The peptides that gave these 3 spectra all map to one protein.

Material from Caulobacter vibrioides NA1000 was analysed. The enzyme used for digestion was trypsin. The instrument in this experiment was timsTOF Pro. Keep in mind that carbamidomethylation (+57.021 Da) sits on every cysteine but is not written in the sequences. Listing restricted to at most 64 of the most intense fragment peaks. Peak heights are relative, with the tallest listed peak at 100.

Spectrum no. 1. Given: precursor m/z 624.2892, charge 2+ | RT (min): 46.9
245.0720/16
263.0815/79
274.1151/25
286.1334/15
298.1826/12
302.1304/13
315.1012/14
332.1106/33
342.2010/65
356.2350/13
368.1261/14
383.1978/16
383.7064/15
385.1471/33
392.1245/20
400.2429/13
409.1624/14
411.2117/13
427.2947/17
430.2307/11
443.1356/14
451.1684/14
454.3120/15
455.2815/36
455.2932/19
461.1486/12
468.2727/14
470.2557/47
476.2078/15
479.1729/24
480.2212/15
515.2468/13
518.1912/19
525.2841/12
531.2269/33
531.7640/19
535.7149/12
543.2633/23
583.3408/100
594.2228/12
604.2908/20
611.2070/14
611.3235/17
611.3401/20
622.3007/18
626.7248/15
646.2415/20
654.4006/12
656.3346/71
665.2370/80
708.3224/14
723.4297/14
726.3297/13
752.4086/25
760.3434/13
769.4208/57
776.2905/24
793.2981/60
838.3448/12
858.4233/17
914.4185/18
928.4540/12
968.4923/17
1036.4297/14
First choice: IDIIQWSEDE - 0.98
Explained peaks: 245.0720 -> y(2)-H2O | 263.0815 -> y(2) | 342.2010 -> b(3) | 392.1245 -> y(3) | 455.2815 -> b(4) | 461.1486 -> y(4)-H2O | 470.2557 -> internal DIIQ | 583.3408 -> b(5) | 665.2370 -> y(5) | 769.4208 -> b(6) | 793.2981 -> y(6)

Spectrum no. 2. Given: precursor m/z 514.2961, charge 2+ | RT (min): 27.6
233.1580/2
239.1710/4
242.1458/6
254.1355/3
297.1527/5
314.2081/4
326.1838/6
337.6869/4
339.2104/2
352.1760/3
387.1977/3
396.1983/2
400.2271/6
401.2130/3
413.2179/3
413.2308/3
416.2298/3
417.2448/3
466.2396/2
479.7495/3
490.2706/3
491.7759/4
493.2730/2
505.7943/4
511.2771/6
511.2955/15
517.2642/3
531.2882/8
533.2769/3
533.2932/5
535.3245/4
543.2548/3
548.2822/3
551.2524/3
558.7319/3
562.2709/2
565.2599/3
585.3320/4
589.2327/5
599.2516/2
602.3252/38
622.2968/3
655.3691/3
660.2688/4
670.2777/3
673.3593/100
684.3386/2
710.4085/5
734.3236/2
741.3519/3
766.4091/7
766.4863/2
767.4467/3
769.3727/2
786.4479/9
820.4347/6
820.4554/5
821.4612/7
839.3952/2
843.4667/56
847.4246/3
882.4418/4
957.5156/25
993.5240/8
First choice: AIGIAANRLE - 0.99
Explained peaks: 242.1458 -> b(3) | 413.2308 -> y(8)-H2O++ | 417.2448 -> y(3) | 531.2882 -> y(4) | 602.3252 -> y(5) | 673.3593 -> y(6) | 767.4467 -> b(8) | 786.4479 -> y(7) | 843.4667 -> y(8)

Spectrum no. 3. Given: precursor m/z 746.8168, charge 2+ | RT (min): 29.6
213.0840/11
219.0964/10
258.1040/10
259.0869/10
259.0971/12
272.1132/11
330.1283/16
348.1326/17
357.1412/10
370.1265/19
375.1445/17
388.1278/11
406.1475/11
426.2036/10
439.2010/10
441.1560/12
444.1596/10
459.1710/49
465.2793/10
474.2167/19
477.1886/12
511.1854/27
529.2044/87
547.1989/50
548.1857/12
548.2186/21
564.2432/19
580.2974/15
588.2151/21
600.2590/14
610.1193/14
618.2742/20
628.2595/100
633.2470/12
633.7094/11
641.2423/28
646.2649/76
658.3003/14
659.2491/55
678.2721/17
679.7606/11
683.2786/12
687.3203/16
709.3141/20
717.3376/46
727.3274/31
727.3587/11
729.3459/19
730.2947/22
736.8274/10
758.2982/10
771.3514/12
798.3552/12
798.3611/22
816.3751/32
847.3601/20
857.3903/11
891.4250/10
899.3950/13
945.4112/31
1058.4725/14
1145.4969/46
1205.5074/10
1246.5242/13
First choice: SSAEGDVVAEAEEEA - 0.99
Explained peaks: 219.0964 -> y(2) | 330.1283 -> y(3)-H2O | 357.1412 -> b(4)-H2O | 375.1445 -> b(4) | 459.1710 -> y(4)-H2O | 477.1886 -> y(4) | 547.1989 -> b(6) | 548.2186 -> y(5) | 618.2742 -> a(7) | 628.2595 -> b(7)-H2O | 646.2649 -> b(7) | 659.2491 -> y(6)-H2O | 727.3274 -> b(8)-H2O | 730.2947 -> y(7)-H2O | 798.3611 -> b(9)-H2O | 816.3751 -> b(9) | 847.3601 -> y(8) | 945.4112 -> b(10) | 1145.4969 -> b(12)

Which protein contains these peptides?
Transcription termination/antitermination protein NusA (nusA, A0A0H3C3M7).

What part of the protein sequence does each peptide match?
AIGIAANRLE (2-11), IDIIQWSEDE (280-289), SSAEGDVVAEAEEEA (534-548).

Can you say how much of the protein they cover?
The covered part amounts to 35 of 548 residues (6%).